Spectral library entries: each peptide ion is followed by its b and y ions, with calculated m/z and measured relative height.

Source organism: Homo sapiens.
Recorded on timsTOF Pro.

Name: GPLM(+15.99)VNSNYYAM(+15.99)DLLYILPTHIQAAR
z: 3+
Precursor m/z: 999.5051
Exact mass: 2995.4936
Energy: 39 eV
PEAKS
1395.8107 [153] "y12"
1282.7267 [341] "y11"
1276.6318 [306] "b22²⁺"
1242.1230 [353] "y21²⁺"
1185.1016 [288] "y20²⁺"
1155.5139 [123] "b10"
1119.6633 [347] "y10"
1084.5641 [129] "y18²⁺"
1006.5792 [288] "y9"
1003.0324 [276] "y17²⁺"
992.4506 [329] "b9"
893.4952 [999] "y8"
885.9822 [411] "y15²⁺"
829.3873 [306] "b8"
796.4424 [317] "y7"
715.3444 [458] "b7"
698.4090 [458] "y12²⁺"
695.3947 [576] "y6"
641.8669 [118] "y11²⁺"
628.3123 [212] "b6"
558.3358 [153] "y5"
514.2694 [135] "b5"
503.7933 [540] "y9²⁺"
447.2512 [423] "y8²⁺"
445.2518 [405] "y4"
415.2010 [382] "b4"
268.1656 [317] "b3"

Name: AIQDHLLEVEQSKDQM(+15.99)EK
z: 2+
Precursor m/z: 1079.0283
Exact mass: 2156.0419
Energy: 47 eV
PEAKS
1592.7836 [656] "y13"
1276.6532 [149] "b11"
1148.5946 [373] "b10"
1138.5045 [626] "y9"
1019.5520 [552] "b9"
1009.4619 [910] "y8"
920.4836 [611] "b8"
881.4033 [701] "y7"
794.3713 [149] "y6"
791.4410 [805] "b7"
678.3569 [939] "b6"
666.2763 [999] "y5"
565.2729 [790] "b5"
551.2494 [879] "y4"
428.2140 [552] "b4"
423.1908 [701] "y3"

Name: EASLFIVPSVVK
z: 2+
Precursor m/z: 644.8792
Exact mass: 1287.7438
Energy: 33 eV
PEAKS
1088.6714 [205] "y10"
1001.6394 [103] "y9"
888.5553 [364] "y8"
741.4869 [448] "y7"
661.3555 [514] "b6"
628.4028 [999] "y6"
529.3344 [514] "y5"
246.1812 [588] "y2"

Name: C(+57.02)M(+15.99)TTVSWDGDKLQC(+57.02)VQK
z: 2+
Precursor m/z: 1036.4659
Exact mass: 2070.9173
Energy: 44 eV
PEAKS
1376.6627 [599] "y11"
1190.5834 [553] "y10"
997.3754 [999] "b8"
882.3484 [999] "b7"
775.4131 [184] "y6"
696.2691 [999] "b6"
534.2704 [860] "y4"
510.1687 [415] "b4"
374.2398 [768] "y3"

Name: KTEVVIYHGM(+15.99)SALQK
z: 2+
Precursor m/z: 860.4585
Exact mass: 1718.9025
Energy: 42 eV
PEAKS
1445.7457 [220] "b13"
1262.6561 [415] "y11"
1163.5878 [262] "y10"
1050.5037 [305] "y9"
970.5356 [339] "b8"
887.4404 [406] "y8"
833.4767 [440] "b7"
750.3815 [305] "y7"
693.3600 [635] "y6"
670.4134 [728] "b6"
557.3293 [999] "b5"
546.3246 [669] "y5"
459.2926 [288] "y4"
458.2609 [517] "b4"
388.2554 [500] "y3"
359.1925 [762] "b3"
275.1714 [610] "y2"

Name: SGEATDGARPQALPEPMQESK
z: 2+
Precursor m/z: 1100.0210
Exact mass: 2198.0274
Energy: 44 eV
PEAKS
1070.4861 [760] "b11"
945.4346 [403] "y8"
845.3748 [656] "b9"
719.3392 [835] "y6"
561.2151 [865] "b6"
491.2460 [388] "y4"
345.1405 [999] "b4"

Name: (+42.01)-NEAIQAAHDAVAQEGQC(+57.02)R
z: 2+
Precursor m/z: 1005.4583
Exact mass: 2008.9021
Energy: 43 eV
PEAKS
1540.6921 [489] "y14"
1490.6870 [112] "b14"
1412.6335 [560] "y13"
1341.5964 [550] "y12"
1162.5487 [387] "b11"
1133.5004 [510] "y10"
1018.4734 [510] "y9"
992.4432 [133] "b9"
947.4363 [500] "y8"
877.4163 [510] "b8"
848.3679 [866] "y7"
777.3308 [550] "y6"
740.3574 [336] "b7"
669.3203 [530] "b6"
649.2722 [601] "y5"
598.2831 [999] "b5"
520.2296 [245] "y4"
470.2245 [459] "b4"
463.2082 [398] "y3"
357.1405 [724] "b3"
286.1034 [856] "b2"

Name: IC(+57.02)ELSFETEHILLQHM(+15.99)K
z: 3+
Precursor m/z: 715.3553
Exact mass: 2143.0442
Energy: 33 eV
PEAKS
935.9720 [292] "y15²⁺"
871.4507 [478] "y14²⁺"
857.4294 [351] "b14²⁺"
814.9087 [404] "y13²⁺"
793.4001 [351] "b13²⁺"
750.3491 [191] "b6"
697.8585 [510] "y11²⁺"
623.7740 [308] "b10²⁺"
516.2487 [271] "b4"
403.1646 [462] "b3"
274.1220 [999] "b2"

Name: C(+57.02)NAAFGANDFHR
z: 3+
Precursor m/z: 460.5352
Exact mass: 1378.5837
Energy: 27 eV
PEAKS
963.4431 [209] "y8"
816.3748 [87] "y7"
759.3533 [391] "y6"
688.3162 [999] "y5"
574.2732 [400] "y4"
459.2463 [912] "y3"
408.6910 [938] "y7²⁺"
346.1180 [712] "b3"
312.1779 [200] "y2"
275.0808 [469] "b2"